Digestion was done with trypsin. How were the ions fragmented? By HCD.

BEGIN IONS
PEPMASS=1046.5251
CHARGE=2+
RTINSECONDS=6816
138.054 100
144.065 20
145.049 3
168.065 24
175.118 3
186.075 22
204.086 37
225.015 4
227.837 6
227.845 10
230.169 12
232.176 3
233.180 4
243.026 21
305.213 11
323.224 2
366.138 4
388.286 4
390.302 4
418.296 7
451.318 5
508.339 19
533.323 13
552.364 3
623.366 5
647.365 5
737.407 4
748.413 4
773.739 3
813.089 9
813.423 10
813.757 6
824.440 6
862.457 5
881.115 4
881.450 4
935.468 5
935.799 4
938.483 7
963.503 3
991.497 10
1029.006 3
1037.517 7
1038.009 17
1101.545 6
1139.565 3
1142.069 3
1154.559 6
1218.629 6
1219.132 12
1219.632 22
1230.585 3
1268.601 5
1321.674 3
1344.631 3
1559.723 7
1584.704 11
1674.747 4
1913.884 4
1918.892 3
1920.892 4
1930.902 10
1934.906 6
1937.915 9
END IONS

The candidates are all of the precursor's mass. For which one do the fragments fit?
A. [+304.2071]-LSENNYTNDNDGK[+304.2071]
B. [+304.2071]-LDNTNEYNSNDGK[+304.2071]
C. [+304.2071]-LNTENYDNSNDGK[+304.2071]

[+304.2071]-LDNTNEYNSNDGK[+304.2071], candidate B.

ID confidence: 99%
Ions assigned:
451.318 y1+
508.339 y2+
623.366 y3+
737.407 y4+
824.440 y5+
938.483 y6+
1101.545 y7+
1230.585 y8+
1344.631 y9+
1559.723 y11+
1674.747 y12+
418.296 b1+
533.323 b2+
647.365 b3+
748.413 b4+
862.457 b5+
991.497 b6+
1154.559 b7+
1268.601 b8+
1584.704 b11+
390.302 a1+
963.503 a6+
1037.517 precursor-H2O++
1038.009 precursor-NH3++
305.213 tag ion